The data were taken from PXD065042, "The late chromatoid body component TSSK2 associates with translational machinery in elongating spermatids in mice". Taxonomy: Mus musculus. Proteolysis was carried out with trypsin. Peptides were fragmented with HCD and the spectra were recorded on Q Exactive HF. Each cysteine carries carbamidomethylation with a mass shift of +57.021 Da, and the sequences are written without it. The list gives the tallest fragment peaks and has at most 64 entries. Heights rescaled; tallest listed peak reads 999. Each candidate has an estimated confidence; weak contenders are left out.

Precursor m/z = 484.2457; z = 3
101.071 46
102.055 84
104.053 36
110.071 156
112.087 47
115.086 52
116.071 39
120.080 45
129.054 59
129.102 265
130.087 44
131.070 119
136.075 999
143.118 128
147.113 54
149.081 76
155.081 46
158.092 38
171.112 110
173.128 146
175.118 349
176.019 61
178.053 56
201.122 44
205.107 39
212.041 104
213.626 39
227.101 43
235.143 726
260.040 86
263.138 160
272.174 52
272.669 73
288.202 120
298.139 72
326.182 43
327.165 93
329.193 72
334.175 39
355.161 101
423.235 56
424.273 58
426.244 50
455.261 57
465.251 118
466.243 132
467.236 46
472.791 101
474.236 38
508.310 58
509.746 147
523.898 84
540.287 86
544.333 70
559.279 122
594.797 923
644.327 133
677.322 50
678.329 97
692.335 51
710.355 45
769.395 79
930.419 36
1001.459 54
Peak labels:
y1 175.118
y4 544.333
y4++ 272.669
y8++ 509.746
y9++ 559.279
y10++ 594.797
y11++ 644.327
b2 263.138
b3 334.175
y1-NH3 158.092
y7-NH3 930.419
y8-NH3 1001.459
a2 235.143
int(VA-CO) 143.118
int(VA) 171.112
immonium Q 101.071
immonium R-NH3 112.087
immonium Y 136.075
Call: YVAVACQDRNVR, almost certain
PTMs: only the fixed ones; Calculated mass: 1449.7147 Da; Precursor mass error: +0.4 ppm; Intensity explained: 55%; Cleavages seen: 6 of 11; Protein: WD repeat-containing protein 62 (Wdr62, Q3U3T8); Residues: 642-653; Precursor neutral mass: 1449.715 Da; Residues whose order the peaks leave open: A5-D8, R9-V11